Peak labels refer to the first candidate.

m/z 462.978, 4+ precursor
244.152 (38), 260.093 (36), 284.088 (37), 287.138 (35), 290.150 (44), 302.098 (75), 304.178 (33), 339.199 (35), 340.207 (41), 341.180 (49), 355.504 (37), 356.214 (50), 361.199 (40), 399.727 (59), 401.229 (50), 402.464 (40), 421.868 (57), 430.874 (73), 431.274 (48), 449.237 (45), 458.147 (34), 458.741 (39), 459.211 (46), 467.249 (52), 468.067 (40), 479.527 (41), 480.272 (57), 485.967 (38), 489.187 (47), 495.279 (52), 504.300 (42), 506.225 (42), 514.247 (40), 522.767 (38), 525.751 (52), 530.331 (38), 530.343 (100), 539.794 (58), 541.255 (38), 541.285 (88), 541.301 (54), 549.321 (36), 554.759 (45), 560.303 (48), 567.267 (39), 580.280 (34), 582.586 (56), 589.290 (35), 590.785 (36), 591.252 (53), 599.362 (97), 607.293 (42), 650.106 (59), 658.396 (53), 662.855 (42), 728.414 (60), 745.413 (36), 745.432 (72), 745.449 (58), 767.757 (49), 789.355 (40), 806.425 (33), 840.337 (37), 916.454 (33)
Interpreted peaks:
m/z 530.343: y4
m/z 541.285: b5
m/z 302.098: int DEG
m/z 745.432: y6
m/z 728.414: y6-NH3
m/z 658.396: y5
m/z 467.249: y8^2
m/z 431.274: y3
m/z 458.741: y8-NH3^2
m/z 522.767: y9-H2O^2
m/z 284.088: int DEG-H2O
m/z 589.290: y10^2
m/z 580.280: y10-H2O^2
m/z 916.454: y8-NH3
Best candidate: HKGFAMDEGMSQVRKQ
Confidence: 90%
PTMs: none | Molecular formula: C77H125N25O24S2 | Matched intensity: 25% | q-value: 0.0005 | Precursor neutral mass: 1847.883 Da

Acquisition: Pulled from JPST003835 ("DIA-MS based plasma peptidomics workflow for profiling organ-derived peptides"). The material is from Mus musculus. Sample details: material: muscle; extract: endogenous peptide extract. These peptides were analyzed without prior protease digestion. The data come from timsTOF HT.